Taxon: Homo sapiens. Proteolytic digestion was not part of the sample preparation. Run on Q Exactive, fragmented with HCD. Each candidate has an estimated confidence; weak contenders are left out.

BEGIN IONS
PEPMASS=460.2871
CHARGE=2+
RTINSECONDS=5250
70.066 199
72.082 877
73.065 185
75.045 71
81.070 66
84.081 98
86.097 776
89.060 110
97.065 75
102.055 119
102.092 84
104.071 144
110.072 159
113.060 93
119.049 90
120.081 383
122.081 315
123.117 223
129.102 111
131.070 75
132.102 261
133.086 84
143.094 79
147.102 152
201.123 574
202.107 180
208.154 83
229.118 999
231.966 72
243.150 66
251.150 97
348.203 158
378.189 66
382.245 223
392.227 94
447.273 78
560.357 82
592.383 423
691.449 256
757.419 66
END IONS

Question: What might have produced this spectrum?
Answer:
* VEVPLHLL (probable, 90%)

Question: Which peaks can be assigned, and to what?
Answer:
- immonium P, 70.066
- immonium V, 72.082
- immonium L/I, 86.097
- immonium E, 102.055
- immonium H, 110.072
- y1, 132.102
- a2, 201.123
- b2, 229.118
- int LH, 251.150
- int PLH, 348.203
- y3, 382.245
- int VPLH, 447.273
- y5, 592.383
- y6, 691.449

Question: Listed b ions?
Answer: b2.